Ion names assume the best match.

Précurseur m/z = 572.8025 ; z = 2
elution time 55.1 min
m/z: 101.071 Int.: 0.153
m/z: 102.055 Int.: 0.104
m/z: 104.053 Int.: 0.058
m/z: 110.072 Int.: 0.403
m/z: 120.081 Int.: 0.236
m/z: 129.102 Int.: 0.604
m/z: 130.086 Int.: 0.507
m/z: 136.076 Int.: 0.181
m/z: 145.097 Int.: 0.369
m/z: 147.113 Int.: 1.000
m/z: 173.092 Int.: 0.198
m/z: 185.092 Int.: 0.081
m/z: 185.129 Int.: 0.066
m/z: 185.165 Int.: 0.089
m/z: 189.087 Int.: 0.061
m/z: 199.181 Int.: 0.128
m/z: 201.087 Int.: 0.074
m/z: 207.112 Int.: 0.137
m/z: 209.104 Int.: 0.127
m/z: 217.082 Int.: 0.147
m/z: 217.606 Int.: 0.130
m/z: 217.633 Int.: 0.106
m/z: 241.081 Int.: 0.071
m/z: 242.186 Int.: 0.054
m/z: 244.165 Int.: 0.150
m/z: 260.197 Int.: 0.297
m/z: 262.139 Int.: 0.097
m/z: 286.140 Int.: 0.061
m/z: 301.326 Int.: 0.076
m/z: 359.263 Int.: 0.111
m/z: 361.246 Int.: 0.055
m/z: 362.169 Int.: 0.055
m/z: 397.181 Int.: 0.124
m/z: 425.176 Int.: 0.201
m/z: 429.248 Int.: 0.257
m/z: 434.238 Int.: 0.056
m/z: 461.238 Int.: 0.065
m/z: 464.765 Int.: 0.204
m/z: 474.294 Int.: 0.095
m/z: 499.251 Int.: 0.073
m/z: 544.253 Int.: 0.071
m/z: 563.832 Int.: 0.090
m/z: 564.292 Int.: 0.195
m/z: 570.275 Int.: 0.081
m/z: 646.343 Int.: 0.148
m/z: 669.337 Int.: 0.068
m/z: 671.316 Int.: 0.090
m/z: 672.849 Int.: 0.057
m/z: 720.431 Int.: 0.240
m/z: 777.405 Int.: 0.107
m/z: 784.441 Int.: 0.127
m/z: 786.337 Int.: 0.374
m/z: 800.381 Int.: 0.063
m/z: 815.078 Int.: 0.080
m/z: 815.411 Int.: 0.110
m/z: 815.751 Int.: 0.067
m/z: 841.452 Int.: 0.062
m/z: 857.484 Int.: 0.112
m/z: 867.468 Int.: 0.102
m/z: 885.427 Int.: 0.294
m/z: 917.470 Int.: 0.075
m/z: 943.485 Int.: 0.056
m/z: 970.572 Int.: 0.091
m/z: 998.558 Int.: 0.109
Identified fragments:
  110.072 immonium H
  120.081 immonium F
  129.102 y1-H2O
  130.086 y1-NH3
  147.113 y1
  189.087 a2
  209.104 int(AH)
  217.082 b2
  242.186 y2-H2O
  260.197 y2
  359.263 y3
  362.169 int(FVD)
  397.181 a4
  425.176 b4
  429.248 y7(2+)
  461.238 int(FVDV)
  464.765 y8(2+)
  474.294 y4
  564.292 precursor-NH3(2+)
  671.316 b6
  720.431 y6
  786.337 b7
  857.484 y7
Sequence: TDAHFVDVIK 99%
Formula: C52H81N13O16 | Error: -1.7 ppm | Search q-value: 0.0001 | Protein match: Adenylate cyclase type 9 (Adcy9, P51830) | Measured neutral mass: 1143.590 Da | Order not shown by the fragments: T1-D2, F5-V6

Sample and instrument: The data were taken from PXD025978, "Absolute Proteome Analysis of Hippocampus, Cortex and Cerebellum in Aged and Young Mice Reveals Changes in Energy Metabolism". The specimen is from Mus musculus. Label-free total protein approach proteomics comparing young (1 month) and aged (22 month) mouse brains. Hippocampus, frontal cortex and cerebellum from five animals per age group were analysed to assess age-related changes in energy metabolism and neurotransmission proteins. Sample conditions: strain: C57BL/10J; extract: SDS lysate, MED FASP LysC and trypsin digest. The proteins underwent trypsin digestion. Instrument used: Q Exactive HF. Fragmentation used: HCD.